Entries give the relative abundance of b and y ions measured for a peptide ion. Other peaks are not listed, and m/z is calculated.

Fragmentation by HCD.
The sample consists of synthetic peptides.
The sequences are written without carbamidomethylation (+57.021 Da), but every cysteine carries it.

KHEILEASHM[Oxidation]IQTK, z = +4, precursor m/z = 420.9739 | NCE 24
m=530.758 i=100 <y9^2+>
m=466.237 i=55 <y8^2+>
m=587.300 i=48 <y10^2+>
m=508.288 i=25 <b4>
m=395.204 i=21 <b3>
m=430.718 i=17 <y7^2+>
m=311.190 i=15 <b5^2+>
m=387.202 i=11 <y6^2+>
m=391.869 i=11 <y10^3+>
m=636.339 i=11 <y5>
m=489.303 i=9 <y4>
m=248.160 i=8 <y2>
m=254.648 i=7 <b4^2+>
m=147.113 i=5 <y1>
m=266.161 i=5 <b2>
m=349.186 i=5 <b9^3+>
m=375.711 i=5 <b6^2+>
m=376.219 i=5 <y3>
m=523.275 i=4 <b9^2+>
m=643.842 i=4 <y11^2+>
m=398.197 i=3 <b10^3+>
m=621.372 i=3 <b5>
m=653.335 i=3 <b11^2+>
m=773.397 i=2 <y6>
m=860.429 i=2 <y7>
m=931.467 i=2 <y8>
m=198.106 i=1 <b3^2+>
m=411.229 i=1 <b7^2+>
m=518.264 i=1 <y13^3+>
m=596.793 i=1 <b10^2+>

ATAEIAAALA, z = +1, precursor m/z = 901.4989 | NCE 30
m=628.330 i=100 <b7>
m=699.367 i=75 <b8>
m=373.172 i=74 <b4>
m=486.256 i=70 <b5>
m=557.293 i=69 <b6>
m=173.092 i=30 <b2>
m=244.129 i=23 <b3>

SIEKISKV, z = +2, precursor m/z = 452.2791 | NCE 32
m=703.435 i=100 <y6>
m=201.123 i=60 <b2>
m=333.213 i=37 <y3>
m=574.392 i=33 <y5>
m=118.086 i=26 <y1>
m=446.297 i=26 <y4>
m=458.261 i=25 <b4>
m=246.181 i=23 <y2>
m=571.345 i=22 <b5>
m=408.763 i=14 <y7^2+>
m=658.377 i=14 <b6>
m=330.166 i=10 <b3>
m=352.221 i=7 <y6^2+>
m=786.472 i=7 <b7>
m=393.740 i=5 <b7^2+>
m=287.700 i=3 <y5^2+>
m=816.519 i=3 <y7>

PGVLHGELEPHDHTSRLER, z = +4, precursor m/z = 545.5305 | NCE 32
m=624.316 i=100 <y10^2+>
m=604.963 i=63 <y15^3+>
m=416.546 i=55 <y10^3+>
m=449.746 i=51 <y7^2+>
m=838.411 i=41 <y14^2+>
m=694.687 i=28 <y18^3+>
m=254.150 i=27 <b3>
m=507.260 i=24 <y8^2+>
m=575.789 i=23 <y9^2+>
m=155.081 i=19 <b2>
m=345.682 i=19 <b7^2+>
m=745.379 i=19 <y12^2+>
m=175.119 i=17 <y1>
m=932.484 i=17 <b9>
m=642.657 i=15 <y16^3+>
m=402.224 i=14 <b8^2+>
m=466.745 i=13 <b9^2+>
m=559.276 i=13 <y14^3+>
m=688.837 i=12 <y11^2+>
m=690.357 i=12 <b7>
m=252.650 i=10 <b5^2+>
m=504.293 i=10 <b5>
m=536.258 i=10 <b15^3+>
m=384.195 i=9 <y9^3+>
m=803.441 i=8 <b8>
m=809.900 i=8 <y13^2+>
m=281.161 i=6 <b6^2+>
m=641.315 i=6 <b12^2+>
m=906.940 i=6 <y15^2+>
m=367.234 i=5 <b4>
m=497.255 i=4 <y12^3+>
m=675.680 i=4 <y17^3+>
m=515.272 i=3 <b10^2+>

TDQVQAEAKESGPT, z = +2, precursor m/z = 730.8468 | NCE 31
m=345.140 i=100 <b3>
m=889.426 i=59 <y9>
m=1017.485 i=43 <y10>
m=217.118 i=42 <y2>
m=444.209 i=35 <b4>
m=689.346 i=34 <y7>
m=818.389 i=31 <y8>
m=618.309 i=24 <y6>
m=217.082 i=21 <b2>
m=1116.553 i=20 <y11>
m=274.140 i=11 <y3>
m=572.267 i=9 <b5>
m=643.305 i=8 <b6>
m=1244.575 i=8 <b12>
m=1100.522 i=6 <b10>
m=843.384 i=5 <b8>
m=1187.554 i=5 <b11>
m=361.172 i=4 <y4>
m=490.214 i=4 <y5>
m=671.318 i=4 <b13^2+>
m=772.347 i=4 <b7>
m=509.246 i=2 <y10^2+>
m=622.810 i=2 <y12^2+>
m=120.066 i=1 <y1>

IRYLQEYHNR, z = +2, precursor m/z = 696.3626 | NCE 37
m=175.119 i=100 <y1>
m=1122.533 i=92 <y8>
m=803.441 i=90 <b6>
m=589.284 i=76 <y4>
m=966.504 i=60 <b7>
m=959.469 i=52 <y7>
m=270.192 i=43 <b2>
m=846.385 i=43 <y6>
m=1217.606 i=33 <b9>
m=718.327 i=32 <y5>
m=289.162 i=30 <y2>
m=1103.563 i=25 <b8>
m=426.221 i=17 <y3>
m=674.398 i=17 <b5>
m=609.307 i=16 <b9^2+>
m=546.340 i=10 <b4>
m=552.285 i=10 <b8^2+>
m=639.821 i=10 <y9^2+>

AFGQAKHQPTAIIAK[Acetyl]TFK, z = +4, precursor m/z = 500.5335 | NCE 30
m=636.372 i=100 <y5>
m=569.294 i=69 <b11^2+>
m=625.836 i=58 <b12^2+>
m=565.334 i=38 <y4>
m=749.456 i=35 <y6>
m=395.229 i=21 <y3>
m=566.342 i=14 <y10^2+>
m=147.113 i=12 <y1>
m=219.113 i=12 <b2>
m=294.181 i=12 <y2>
m=375.231 i=10 <y6^2+>
m=533.775 i=10 <b10^2+>
m=318.689 i=7 <y5^2+>
m=682.378 i=6 <b13^2+>
m=868.442 i=6 <b8>
m=603.325 i=5 <b6>
m=434.725 i=4 <b8^2+>
m=594.340 i=4 <y16^3+>
m=630.372 i=4 <y11^2+>
m=862.540 i=4 <y7>
m=404.193 i=3 <b4>
m=475.230 i=3 <b5>
m=717.896 i=3 <b14^2+>
m=933.577 i=2 <y8>
m=276.134 i=1 <b3>
m=283.171 i=1 <y4^2+>
m=643.363 i=1 <y17^3+>

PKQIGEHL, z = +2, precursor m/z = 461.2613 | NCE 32
m=269.161 i=100 <y2>
m=226.155 i=67 <b2>
m=568.309 i=60 <y5>
m=455.225 i=52 <y4>
m=824.462 i=49 <y7>
m=696.367 i=47 <y6>
m=412.735 i=46 <y7^2+>
m=354.214 i=39 <b3>
m=395.714 i=26 <b7^2+>
m=132.102 i=14 <y1>
m=653.362 i=12 <b6>
m=790.421 i=10 <b7>
m=467.298 i=7 <b4>
m=398.203 i=5 <y3>

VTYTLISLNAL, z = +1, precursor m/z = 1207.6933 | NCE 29
m=578.318 i=100 <b5>
m=1076.599 i=64 <b10>
m=465.234 i=55 <b4>
m=691.403 i=52 <b6>
m=778.435 i=23 <b7>
m=201.123 i=21 <b2>
m=317.182 i=9 <y3>
m=630.382 i=9 <y6>
m=1005.562 i=9 <b9>
m=364.187 i=8 <b3>
m=891.519 i=8 <b8>
m=517.298 i=6 <y5>
m=430.266 i=3 <y4>

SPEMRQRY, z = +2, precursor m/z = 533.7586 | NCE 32
m=377.195 i=100 <y5^2+>
m=443.222 i=39 <b7^2+>
m=185.092 i=19 <b2>
m=466.241 i=17 <y3>
m=314.135 i=16 <b3>
m=490.243 i=15 <y7^2+>
m=601.276 i=13 <b5>
m=182.081 i=7 <y1>
m=441.716 i=7 <y6^2+>
m=729.335 i=7 <b6>
m=338.182 i=5 <y2>

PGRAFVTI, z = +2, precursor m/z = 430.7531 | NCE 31
m=628.357 i=100 <b6>
m=529.288 i=86 <b5>
m=233.150 i=63 <y2>
m=132.102 i=57 <y1>
m=729.404 i=30 <b7>
m=265.148 i=27 <b5^2+>
m=763.446 i=22 <y7>
m=365.206 i=17 <b7^2+>
m=314.682 i=16 <b6^2+>
m=311.183 i=10 <b3>
m=382.220 i=8 <b4>
m=550.324 i=2 <y5>

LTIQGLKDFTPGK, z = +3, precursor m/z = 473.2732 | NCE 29
m=652.864 i=100 <y12^2+>
m=602.340 i=75 <y11^2+>
m=301.187 i=65 <y3>
m=545.798 i=37 <y10^2+>
m=215.139 i=32 <b2>
m=962.531 i=28 <y9>
m=147.113 i=21 <y1>
m=481.769 i=15 <y9^2+>
m=664.330 i=13 <y6>
m=792.425 i=12 <y7>
m=549.303 i=10 <y5>
m=402.235 i=9 <y4>
m=1090.589 i=9 <y10>
m=204.134 i=8 <y2>
m=396.716 i=6 <y7^2+>
m=513.303 i=1 <b5>

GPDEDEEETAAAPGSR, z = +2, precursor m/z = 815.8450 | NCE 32
m=416.225 i=100 <y4>
m=730.384 i=64 <y8>
m=859.427 i=62 <y9>
m=988.469 i=51 <y10>
m=270.108 i=49 <b3>
m=1117.512 i=46 <y11>
m=558.299 i=45 <y6>
m=487.262 i=42 <y5>
m=1232.539 i=42 <y12>
m=629.337 i=33 <y7>
m=1361.582 i=29 <y13>
m=155.081 i=17 <b2>
m=514.178 i=17 <b5>
m=1476.609 i=17 <y14>
m=175.119 i=16 <y1>
m=399.151 i=14 <b4>